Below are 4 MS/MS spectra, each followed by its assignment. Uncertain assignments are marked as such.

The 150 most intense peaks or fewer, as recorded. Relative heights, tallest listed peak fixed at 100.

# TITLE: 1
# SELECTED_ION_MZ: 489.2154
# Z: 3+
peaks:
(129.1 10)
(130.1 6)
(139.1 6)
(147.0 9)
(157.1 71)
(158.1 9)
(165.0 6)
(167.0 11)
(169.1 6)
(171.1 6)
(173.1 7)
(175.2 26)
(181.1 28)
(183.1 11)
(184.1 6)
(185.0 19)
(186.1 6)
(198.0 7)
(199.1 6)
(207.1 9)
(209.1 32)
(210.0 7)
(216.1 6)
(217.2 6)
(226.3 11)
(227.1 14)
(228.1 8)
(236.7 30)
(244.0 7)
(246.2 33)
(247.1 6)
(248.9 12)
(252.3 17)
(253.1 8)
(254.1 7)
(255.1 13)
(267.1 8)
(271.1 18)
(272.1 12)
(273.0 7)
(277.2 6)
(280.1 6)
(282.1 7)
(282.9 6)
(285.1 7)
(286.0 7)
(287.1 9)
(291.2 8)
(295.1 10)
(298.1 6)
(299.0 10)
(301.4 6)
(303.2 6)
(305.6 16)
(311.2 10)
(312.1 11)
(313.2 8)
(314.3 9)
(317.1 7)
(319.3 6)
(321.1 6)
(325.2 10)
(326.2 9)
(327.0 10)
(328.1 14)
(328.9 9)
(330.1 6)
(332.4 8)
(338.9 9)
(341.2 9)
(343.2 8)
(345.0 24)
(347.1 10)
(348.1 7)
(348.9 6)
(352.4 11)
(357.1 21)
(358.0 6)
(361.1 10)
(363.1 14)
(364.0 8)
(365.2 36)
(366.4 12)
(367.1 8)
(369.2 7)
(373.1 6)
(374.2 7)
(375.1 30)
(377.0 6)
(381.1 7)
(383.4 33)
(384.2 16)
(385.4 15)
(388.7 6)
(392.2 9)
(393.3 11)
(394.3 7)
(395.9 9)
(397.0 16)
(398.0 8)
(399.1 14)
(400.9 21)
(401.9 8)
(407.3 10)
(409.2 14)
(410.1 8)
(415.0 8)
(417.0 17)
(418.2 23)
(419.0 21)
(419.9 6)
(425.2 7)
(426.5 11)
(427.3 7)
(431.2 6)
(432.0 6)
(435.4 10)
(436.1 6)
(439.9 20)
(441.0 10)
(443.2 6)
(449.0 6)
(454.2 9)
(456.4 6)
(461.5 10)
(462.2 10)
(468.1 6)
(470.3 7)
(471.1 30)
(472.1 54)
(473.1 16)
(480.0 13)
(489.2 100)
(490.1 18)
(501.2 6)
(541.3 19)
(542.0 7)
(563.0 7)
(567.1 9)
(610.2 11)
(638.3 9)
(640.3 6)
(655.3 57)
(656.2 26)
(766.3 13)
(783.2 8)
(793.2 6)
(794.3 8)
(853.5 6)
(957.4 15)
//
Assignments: 175.2 y1 | 246.2 y2 | 375.1 y3 | 472.1 y4 | 236.7 y4^2 | 227.1 b2 | 298.1 b3 | 157.1 y1-H2O | 541.3 y5-H3PO4 | 209.1 b2-H2O | 357.1 b7^2 or y3-H2O | 473.1 y4 isotope
Match: EPAISSQNS[+79.9663]PEAR
Est. probability: 98%
Molecular formula: C56H93N18O26P
Precursor error: -0.2 ppm

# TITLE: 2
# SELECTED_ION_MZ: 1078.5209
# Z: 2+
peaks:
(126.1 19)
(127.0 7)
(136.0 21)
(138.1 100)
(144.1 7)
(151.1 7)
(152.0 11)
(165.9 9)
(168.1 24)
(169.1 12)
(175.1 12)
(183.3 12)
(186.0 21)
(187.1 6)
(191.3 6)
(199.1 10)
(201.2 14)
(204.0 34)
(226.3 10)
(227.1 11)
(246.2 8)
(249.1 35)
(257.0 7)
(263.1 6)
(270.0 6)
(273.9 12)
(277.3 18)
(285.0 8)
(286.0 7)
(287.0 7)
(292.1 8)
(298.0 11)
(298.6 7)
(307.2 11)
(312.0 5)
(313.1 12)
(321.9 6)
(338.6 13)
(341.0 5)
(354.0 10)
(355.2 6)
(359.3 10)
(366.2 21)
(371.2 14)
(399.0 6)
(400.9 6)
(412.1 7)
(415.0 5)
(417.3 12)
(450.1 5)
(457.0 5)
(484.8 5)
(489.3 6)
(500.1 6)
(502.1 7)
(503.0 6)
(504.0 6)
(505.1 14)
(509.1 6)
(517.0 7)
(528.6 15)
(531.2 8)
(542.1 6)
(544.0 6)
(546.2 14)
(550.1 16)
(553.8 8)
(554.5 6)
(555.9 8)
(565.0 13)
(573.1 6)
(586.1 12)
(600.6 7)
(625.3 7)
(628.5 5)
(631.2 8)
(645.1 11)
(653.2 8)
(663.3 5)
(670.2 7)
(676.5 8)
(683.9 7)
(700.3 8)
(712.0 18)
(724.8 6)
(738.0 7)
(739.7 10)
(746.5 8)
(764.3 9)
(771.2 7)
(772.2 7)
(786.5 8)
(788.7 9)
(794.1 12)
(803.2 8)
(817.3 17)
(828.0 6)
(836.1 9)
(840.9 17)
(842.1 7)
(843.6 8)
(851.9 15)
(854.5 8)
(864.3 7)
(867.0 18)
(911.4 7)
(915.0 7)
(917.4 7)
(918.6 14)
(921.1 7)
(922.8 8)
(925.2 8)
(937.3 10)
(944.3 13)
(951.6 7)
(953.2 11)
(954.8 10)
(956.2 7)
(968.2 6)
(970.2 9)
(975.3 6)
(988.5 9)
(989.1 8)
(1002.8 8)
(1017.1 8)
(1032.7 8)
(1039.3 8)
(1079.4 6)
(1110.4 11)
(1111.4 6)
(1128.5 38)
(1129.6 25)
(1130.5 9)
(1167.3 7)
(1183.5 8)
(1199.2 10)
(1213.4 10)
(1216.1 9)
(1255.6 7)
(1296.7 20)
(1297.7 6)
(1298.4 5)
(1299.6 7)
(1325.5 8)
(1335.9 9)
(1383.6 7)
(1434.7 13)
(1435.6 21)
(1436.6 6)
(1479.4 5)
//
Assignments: -
Match: no peptide assigned

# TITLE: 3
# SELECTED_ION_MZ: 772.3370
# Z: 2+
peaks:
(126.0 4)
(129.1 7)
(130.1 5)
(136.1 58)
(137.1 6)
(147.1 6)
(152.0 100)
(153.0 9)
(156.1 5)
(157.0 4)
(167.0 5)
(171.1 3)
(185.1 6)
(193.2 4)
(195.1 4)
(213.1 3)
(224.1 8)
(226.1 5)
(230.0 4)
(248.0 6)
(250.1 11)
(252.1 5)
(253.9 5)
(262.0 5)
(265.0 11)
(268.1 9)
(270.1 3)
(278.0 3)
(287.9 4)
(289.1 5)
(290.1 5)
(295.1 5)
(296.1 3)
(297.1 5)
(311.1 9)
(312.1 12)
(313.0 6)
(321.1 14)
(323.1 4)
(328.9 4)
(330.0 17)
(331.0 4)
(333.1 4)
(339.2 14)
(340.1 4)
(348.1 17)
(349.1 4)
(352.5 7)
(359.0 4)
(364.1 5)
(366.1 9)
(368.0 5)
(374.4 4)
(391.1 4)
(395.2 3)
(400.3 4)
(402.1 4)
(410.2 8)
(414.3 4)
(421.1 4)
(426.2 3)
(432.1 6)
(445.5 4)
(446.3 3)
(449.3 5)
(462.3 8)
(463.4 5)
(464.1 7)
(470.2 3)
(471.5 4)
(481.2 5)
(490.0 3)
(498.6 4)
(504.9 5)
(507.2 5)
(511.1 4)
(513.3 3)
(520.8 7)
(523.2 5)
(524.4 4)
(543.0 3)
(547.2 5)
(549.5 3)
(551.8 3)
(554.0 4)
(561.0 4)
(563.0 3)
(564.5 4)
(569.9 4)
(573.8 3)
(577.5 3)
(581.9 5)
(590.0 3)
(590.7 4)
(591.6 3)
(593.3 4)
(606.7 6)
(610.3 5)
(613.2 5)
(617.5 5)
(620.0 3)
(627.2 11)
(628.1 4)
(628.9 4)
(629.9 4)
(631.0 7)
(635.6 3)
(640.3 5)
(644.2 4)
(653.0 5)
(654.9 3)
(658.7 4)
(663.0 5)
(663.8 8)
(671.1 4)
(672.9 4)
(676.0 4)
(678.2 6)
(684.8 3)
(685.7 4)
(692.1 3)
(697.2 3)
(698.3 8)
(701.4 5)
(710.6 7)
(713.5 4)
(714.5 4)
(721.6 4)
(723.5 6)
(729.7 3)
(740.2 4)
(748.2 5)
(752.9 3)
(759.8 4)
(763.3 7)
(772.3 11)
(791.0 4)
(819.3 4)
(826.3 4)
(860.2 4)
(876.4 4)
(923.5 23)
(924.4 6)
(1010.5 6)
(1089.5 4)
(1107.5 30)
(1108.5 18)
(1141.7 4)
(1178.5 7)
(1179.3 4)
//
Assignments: 147.1 y1 | 248.0 y2 | 464.1 y4 | 627.2 y5 | 698.3 y6 | 923.5 y8 | 462.3 y8^2 | 1010.5 y9 | 1107.5 y10 | 1178.5 y11 | 265.0 b2 | 366.1 b3 | 230.0 y2-H2O | 167.0 b2-H3PO4 | 268.1 b3-H3PO4 | 348.1 b3-H2O | 339.2 b4-H3PO4 | 523.2 b6-H3PO4 | 819.3 b9-H3PO4 | 136.1 imm(Y) | 628.1 y5 isotope | 924.4 y8 isotope | 1108.5 y10 isotope | 1179.3 y11 isotope
Match: S[+79.9663]PTAPSPQAYSETK
Est. probability: 98%
Molecular formula: C63H99N16O27P
Precursor error: -0.6 ppm

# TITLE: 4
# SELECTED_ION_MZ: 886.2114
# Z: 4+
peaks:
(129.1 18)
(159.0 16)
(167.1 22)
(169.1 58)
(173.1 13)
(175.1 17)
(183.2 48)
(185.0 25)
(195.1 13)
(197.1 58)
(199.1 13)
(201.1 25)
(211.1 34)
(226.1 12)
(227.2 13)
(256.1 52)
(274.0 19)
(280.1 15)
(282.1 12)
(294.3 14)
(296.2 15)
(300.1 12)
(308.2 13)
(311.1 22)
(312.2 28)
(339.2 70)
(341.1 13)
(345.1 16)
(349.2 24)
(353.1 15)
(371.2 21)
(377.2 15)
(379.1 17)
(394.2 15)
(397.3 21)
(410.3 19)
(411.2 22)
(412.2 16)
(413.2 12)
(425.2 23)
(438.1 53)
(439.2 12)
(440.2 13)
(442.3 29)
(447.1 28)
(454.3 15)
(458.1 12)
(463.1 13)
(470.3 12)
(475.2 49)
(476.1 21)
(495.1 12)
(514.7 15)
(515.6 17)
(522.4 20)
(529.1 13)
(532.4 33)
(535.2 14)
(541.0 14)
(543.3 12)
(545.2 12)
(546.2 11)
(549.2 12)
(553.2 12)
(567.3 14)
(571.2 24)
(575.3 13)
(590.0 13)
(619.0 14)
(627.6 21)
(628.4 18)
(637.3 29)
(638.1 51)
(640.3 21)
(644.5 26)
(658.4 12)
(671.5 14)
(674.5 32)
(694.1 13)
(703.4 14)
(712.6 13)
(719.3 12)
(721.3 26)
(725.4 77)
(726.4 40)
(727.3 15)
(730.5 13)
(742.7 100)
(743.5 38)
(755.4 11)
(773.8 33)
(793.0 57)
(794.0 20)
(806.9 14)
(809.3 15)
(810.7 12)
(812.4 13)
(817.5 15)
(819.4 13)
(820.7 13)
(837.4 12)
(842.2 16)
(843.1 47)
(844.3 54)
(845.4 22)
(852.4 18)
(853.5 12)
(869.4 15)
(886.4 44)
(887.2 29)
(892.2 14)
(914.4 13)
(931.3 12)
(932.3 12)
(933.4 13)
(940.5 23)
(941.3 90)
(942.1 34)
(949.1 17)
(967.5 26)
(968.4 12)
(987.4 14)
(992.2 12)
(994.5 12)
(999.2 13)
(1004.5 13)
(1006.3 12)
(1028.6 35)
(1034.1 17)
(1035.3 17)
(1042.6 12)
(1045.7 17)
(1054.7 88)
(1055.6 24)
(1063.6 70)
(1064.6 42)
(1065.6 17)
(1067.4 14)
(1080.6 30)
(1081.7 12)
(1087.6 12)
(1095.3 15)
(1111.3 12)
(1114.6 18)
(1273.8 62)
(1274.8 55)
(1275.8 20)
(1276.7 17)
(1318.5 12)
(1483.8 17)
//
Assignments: 175.1 y1 | 345.1 y3 | 442.3 y4 | 571.2 y5 | 725.4 y7 | 1063.6 y10 | 532.4 y10^2 | 1273.8 y12 | 1483.8 y14 | 742.7 y14^2 | 793.0 y15^2 | 892.2 y17^2 | 425.2 b4 | 819.4 b8 | 987.4 b10 | 185.0 b2-H3PO4 | 256.1 b3-H3PO4 | 721.3 b8-H3PO4 | 726.4 y7 isotope | 1064.6 y10 isotope | 1274.8 y12 isotope
Match: DS[+79.9663]AAPSPIPASDSLSADPVVTPLPLPLKPGEPGLR
Est. probability: 30%
Close rivals: DSAAPSPIPASDSLS[+79.9663]ADPVVTPLPLPLKPGEPGLR [20%]; DSAAPSPIPASDS[+79.9663]LSADPVVTPLPLPLKPGEPGLR [20%]; DSAAPS[+79.9663]PIPASDSLSADPVVTPLPLPLKPGEPGLR [15%]

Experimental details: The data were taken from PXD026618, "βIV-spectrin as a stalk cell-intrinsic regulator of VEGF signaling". Taxonomy: Mus musculus. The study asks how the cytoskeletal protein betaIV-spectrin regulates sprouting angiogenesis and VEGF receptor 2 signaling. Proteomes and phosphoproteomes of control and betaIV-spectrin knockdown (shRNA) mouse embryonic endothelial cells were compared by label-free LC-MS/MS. MS/MS acquired on Orbitrap Fusion Lumos. Fragments were measured at unit resolution, so match them within 0.5 m/z.